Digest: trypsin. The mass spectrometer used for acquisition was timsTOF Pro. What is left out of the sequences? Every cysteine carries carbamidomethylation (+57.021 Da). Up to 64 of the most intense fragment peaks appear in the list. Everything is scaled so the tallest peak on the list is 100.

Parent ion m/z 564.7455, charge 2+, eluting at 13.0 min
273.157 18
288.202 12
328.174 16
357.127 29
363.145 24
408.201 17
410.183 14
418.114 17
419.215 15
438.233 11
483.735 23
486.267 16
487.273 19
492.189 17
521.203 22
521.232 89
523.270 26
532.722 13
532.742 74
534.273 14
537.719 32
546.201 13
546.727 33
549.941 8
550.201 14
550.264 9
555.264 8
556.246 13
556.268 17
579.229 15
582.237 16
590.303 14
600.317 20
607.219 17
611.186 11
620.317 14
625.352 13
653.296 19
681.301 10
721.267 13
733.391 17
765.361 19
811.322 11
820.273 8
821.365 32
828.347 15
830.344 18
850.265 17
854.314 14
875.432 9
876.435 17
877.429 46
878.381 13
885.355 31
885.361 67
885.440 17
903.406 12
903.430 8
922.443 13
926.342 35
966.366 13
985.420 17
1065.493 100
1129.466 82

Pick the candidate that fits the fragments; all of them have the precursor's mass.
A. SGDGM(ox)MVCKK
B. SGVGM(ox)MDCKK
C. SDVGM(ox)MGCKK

(B)
Ion matches (b and y): 1 for A, 6 for B and 1 for C.

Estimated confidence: 85%
Next best: SGVGMM(ox)DCKK (confidence 10%)
Annotation, assuming the first:
mz,ion
521.232,y9(2+)
885.361,y7
821.365,y7-64
579.229,b6
828.347,y6
811.322,y6-17
681.301,y5
550.264,y4